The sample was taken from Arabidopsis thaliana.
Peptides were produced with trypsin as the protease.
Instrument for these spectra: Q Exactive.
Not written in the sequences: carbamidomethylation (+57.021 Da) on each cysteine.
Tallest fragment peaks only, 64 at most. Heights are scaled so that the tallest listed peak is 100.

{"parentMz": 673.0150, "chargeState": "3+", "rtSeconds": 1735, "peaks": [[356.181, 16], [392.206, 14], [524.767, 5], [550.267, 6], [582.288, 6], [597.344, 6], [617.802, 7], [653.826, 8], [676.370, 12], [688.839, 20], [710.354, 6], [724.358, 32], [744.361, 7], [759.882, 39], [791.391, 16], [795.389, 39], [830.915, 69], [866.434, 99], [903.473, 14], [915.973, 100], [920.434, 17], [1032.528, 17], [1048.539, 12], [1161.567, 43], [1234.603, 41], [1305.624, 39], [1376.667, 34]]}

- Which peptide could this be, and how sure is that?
  SVVAAAAAAAADKEDGGAVSSAK
P(correct): 99%

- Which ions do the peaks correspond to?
  676.370: y8 | 791.391: y9 | 920.434: y10 | 1048.539: y11 | 524.767: y11^2 | 582.288: y12^2 | 1234.603: y13 | 617.802: y13^2 | 1305.624: y14 | 1376.667: y15 | 688.839: y15^2 | 724.358: y16^2 | 759.882: y17^2 | 795.389: y18^2 | 830.915: y19^2 | 866.434: y20^2 | 915.973: y21^2

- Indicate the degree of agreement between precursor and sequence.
  The m/z calculates to 673.0114, so the error is +5.4 ppm.

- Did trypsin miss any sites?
  1 altogether: after K13.

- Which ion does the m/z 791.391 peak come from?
  m/z 791.391 = y9; the last 9 residues (DGGAVSSAK), charge 1+.

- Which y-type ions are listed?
  y8, y9, y10, y11, y12, y13, y14, y15, y16, y17, y18, y19, y20 and y21.